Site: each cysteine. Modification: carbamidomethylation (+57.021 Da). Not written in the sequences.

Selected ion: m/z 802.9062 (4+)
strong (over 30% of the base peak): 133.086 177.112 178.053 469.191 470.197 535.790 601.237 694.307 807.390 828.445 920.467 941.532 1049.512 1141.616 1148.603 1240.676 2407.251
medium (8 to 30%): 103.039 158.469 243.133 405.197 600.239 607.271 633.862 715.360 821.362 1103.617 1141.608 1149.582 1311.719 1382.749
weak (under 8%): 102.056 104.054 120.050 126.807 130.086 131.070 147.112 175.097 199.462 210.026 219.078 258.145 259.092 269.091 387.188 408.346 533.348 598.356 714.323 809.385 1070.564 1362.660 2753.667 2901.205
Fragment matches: 147.112 y1 +K, 405.197 y3 +EE, 607.271 y5 +AM, 694.307 y6 +S, 807.390 y7 +I, 920.467 y8 +L, 1049.512 y9 +E, 243.133 b2 +(+42.01)-SI, 715.360 b6, 828.445 b7 +I, 941.532 b8 +I, 1070.564 b9 +E, 535.790 b9++, 1141.608 b10 +A, 1240.676 b11 +V, 1311.719 b12 +A, 1382.749 b13 +A, 130.086 y1-NH3, 258.145 y2-H2O, 387.188 y3-H2O, 102.056 a1, 219.078 internal AM(+15.99), 259.092 internal EE, 104.054 imm. M
Putative peptide: (+42.01)-SITKDQIIEAVAAM(+15.99)SVMDVVELISAMEEK (tentative) / (+42.01)-SITKDQIIEAVAAMSVM(+15.99)DVVELISAMEEK (tentative)
Localization is not certain.
Protein match: Large ribosomal subunit protein bL12 (rplL, P0A7K4)
Taxon: Escherichia coli

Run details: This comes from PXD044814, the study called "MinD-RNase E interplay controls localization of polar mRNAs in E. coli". Sample from Escherichia coli. Sample conditions: strain: chi1488 (minicell-producing); material: minicells (cell poles); extract: anti-GFP pull-down of MS2-GFP-bound RNA, on-bead tryptic digest. Protease: trypsin. The spectra were recorded on Q Exactive Plus. Multiply charged fragments may be listed at their singly charged m/z, since the data were charge-deconvoluted.